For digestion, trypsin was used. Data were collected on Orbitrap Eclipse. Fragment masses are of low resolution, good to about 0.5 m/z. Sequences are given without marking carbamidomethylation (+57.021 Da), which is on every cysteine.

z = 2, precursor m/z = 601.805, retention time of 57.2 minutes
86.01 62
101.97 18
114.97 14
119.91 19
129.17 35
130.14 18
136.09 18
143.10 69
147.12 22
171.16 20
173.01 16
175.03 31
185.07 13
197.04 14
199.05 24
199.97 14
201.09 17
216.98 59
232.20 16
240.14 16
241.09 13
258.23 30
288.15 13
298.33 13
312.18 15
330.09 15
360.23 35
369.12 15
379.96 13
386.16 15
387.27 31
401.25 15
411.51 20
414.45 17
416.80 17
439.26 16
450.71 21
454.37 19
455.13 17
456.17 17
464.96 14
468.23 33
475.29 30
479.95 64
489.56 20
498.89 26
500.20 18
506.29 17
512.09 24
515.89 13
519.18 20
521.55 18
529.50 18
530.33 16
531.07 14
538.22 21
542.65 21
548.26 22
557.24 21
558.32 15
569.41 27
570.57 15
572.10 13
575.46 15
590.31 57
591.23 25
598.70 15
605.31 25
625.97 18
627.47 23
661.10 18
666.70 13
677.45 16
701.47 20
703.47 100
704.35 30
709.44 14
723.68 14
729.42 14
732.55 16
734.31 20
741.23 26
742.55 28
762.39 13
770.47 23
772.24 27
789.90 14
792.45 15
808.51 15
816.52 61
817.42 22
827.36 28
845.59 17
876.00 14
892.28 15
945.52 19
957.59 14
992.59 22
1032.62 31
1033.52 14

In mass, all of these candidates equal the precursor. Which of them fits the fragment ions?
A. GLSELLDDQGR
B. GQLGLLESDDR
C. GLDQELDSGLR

Selected: A, GLSELLDDQGR. The counts of b and y ions that match are 13 for A, 2 for B and 6 for C.

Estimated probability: 0.99
Matched peaks:
86.01: imm L/I
143.10: a2+
171.16: b2+
175.03: y1+
232.20: y2+
240.14: b3-H2O+
258.23: b3+
360.23: y3+
387.27: b4+
475.29: y4+
590.31: y5+
591.23: y5+ isotope
703.47: y6+
704.35: y6+ isotope
816.52: y7+
817.42: y7+ isotope
945.52: y8+
1032.62: y9+
1033.52: y9+ isotope